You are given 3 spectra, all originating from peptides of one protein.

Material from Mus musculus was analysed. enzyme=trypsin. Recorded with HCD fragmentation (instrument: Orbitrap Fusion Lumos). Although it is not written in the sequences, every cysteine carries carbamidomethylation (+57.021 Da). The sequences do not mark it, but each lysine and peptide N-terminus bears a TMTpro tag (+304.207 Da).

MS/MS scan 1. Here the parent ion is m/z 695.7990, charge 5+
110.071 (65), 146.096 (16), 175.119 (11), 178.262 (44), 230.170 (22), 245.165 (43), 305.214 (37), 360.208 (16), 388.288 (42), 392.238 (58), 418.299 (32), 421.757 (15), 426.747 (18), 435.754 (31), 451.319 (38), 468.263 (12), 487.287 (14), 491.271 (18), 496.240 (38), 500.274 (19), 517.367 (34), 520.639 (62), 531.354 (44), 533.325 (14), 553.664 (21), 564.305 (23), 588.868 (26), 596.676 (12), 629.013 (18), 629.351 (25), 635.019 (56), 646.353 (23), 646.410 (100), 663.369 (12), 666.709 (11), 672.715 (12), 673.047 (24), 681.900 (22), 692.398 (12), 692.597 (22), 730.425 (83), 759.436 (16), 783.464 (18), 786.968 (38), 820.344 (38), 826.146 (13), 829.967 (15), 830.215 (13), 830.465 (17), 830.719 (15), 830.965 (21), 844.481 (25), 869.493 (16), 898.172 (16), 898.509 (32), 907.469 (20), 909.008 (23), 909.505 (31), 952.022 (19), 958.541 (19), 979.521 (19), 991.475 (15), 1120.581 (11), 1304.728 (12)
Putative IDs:
  LVEHSEQKVEDLPADDILRVEK - confident, 99%
Peaks accounted for: b3 (646.410), y10 2+ (730.425), imm. H (110.071), b8 3+ (520.639), b4 2+ (392.238), b11 3+ (635.019), y6 2+ (531.354), y1 (451.319), y11 2+ (786.968), cleaved tag (305.214), b2 (517.367), b1 (418.299), y18 3+ isotope (898.509), y13 2+ isotope (909.505), b5 2+ (435.754), y7 2+ (588.868), y12 2+ (844.481), b12 3+ isotope (673.047), b7 2+ (564.305), y13 2+ (909.008), precursor-NH3 5+ isotope (692.597), y9 2+ (681.900), b9 3+ (553.664), b6 2+ (500.274), b11 2+ (952.022), y14 2+ (958.541), b5-H2O 2+ (426.747), b4 (783.464), b6-H2O 2+ (491.271), y18 3+ (898.172), precursor 4+ (869.493), y10 3+ (487.287), y16 3+ (826.146), b12 3+ (672.715), precursor-NH3 5+ (692.398), b10 3+ (596.676)

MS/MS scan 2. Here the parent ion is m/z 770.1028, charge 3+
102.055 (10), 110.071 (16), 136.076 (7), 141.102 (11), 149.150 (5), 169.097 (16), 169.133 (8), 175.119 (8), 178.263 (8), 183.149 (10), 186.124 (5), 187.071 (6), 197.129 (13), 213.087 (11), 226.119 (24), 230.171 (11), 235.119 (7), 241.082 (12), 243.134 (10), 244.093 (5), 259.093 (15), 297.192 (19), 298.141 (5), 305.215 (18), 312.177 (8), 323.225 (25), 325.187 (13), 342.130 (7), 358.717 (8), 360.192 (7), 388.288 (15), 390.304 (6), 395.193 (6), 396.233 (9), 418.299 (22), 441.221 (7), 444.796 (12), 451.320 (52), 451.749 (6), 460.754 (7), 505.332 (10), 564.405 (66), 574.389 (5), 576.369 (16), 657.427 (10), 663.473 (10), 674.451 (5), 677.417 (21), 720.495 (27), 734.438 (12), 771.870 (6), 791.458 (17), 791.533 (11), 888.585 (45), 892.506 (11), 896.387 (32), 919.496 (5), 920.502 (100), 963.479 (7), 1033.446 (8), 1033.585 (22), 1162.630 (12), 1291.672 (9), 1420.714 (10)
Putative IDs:
  ISATGGEIEEEPAGVLK - confident, 99%
Peaks accounted for: b7 (920.502), y2 (564.405), y1 (451.320), y6 (888.585), y4 (720.495), PAG internal (226.119), b1 (418.299), b8 (1033.585), b4 (677.417), cleaved tag (305.215), b6 (791.458), b3 (576.369), PA internal (169.097), EE internal (259.093), PAGV internal (325.187), y6 2+ (444.796), b9 (1162.630), EE-H2O internal (241.082), b5 (734.438), y5 (791.533), PA-CO internal (141.102), a7 (892.506), y3 (663.473), b11 (1420.714), EI internal (243.134), b2 (505.332), imm. E (102.055), b10 (1291.672), GE internal (187.071), a1 (390.304), GGE internal (244.093), EPA internal (298.141)

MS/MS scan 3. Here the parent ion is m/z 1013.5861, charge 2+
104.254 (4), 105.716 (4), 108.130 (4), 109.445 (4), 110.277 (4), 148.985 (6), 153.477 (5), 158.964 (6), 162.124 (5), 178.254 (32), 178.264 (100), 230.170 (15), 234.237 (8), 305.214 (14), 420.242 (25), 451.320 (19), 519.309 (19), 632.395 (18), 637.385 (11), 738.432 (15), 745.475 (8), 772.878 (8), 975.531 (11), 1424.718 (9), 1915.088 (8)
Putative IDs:
  DVILDDLSLTGEK - confident, 99%
Peaks accounted for: b1 (420.242), b2 (519.309), y1 (451.320), b3 (632.395), y4 (738.432), cleaved tag (305.214), b6 (975.531), y3 (637.385), b4 (745.475)

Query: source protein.
Dysferlin (Dysf, Q9ESD7).